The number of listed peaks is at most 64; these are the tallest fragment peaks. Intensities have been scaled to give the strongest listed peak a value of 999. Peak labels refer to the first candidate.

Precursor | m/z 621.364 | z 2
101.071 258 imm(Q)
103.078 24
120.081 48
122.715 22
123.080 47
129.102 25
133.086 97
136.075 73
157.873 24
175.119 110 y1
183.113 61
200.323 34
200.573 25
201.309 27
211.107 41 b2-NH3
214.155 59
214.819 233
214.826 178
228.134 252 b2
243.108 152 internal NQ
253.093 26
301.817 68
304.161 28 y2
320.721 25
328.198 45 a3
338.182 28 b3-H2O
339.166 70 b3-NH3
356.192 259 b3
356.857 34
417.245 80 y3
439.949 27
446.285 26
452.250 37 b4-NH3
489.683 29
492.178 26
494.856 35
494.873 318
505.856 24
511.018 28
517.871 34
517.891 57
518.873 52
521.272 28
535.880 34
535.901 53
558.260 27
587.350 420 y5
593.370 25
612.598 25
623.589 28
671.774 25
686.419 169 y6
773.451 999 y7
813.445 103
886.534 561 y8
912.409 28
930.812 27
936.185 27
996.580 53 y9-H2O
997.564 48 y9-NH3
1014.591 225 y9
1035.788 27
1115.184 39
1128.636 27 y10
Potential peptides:
1. LNQLSVGLLER	99%
Mods: none; Cleavages seen: 9 of 10; Species: Synechocystis sp.; Observed mass: 1240.713 Da; Order not shown by the fragments: G7-L8

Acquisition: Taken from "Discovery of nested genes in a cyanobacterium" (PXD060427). Organism(s): Synechocystis sp. PCC 6803. The study combined ribosome profiling and deep proteomics to identify nested genes in the cyanobacterium Synechocystis sp. PCC 6803. FLAG-tagged proteins, including nested-gene products and their host-gene products, with sfGFP-FLAG as control, were expressed from a rhamnose-inducible plasmid and subjected to anti-FLAG co-immunoprecipitation in triplicate. Sample details: strain: PCC 6803 wild type; material: cells; genotype: wild type carrying rhamnose-inducible FLAG-tagged protein plasmid; medium: CD medium, high-density cultivation; time: 24 h after rhamnose induction; extract: anti-FLAG co-immunoprecipitation eluate. The proteins were cleaved with trypsin. Acquisition instrument: Q Exactive HF. Charge deconvolution was applied to those fragments whose charge was readable.